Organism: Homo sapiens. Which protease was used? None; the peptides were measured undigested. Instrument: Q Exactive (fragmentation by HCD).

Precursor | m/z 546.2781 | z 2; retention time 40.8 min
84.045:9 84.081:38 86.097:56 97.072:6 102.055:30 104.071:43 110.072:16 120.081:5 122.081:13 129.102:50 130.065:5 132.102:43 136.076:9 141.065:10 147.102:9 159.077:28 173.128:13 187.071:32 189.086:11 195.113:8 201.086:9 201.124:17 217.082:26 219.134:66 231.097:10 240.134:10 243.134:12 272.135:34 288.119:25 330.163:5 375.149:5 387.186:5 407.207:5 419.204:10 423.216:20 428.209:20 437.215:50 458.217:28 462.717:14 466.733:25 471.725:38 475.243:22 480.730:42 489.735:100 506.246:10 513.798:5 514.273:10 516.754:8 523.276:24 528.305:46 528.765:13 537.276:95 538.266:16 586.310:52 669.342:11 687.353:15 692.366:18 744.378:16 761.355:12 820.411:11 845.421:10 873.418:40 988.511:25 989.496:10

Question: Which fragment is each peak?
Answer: y1 (132.102) | y2 (219.134) | y5 (506.246) | b2 (272.135) | b3 (458.217) | b4 (586.310) | b5 (687.353) | b6 (744.378) | b7 (873.418) | b7(2+) (437.215) | b8(2+) (480.730) | y2-18 (201.124) | y3-18 (330.163) | y4-18 (387.186) | b5-18 (669.342) | b7-18(2+) (428.209) | b8-18(2+) (471.725) | a7 (845.421) | prec-18(2+) (537.276) | internal TG-18 (141.065) | internal TG (159.077) | internal GE (187.071) | internal ES-28 (189.086) | internal ES (217.082) | internal TGE (288.119) | internal TGES (375.149) | E-18 immonium (84.045) | K-17 immonium (84.081) | L/I immonium (86.097) | E immonium (102.055)

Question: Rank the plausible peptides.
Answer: RDWKTGESL
Confidence in the match: 0.99

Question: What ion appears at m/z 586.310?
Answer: The ion observed at m/z 586.310 is b4. It represents the first 4 residues (RDWK), charge 1+.

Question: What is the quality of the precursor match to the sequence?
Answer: The expected m/z is 546.2776, making the error +0.8 ppm.

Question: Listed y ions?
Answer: y1, y2 and y5.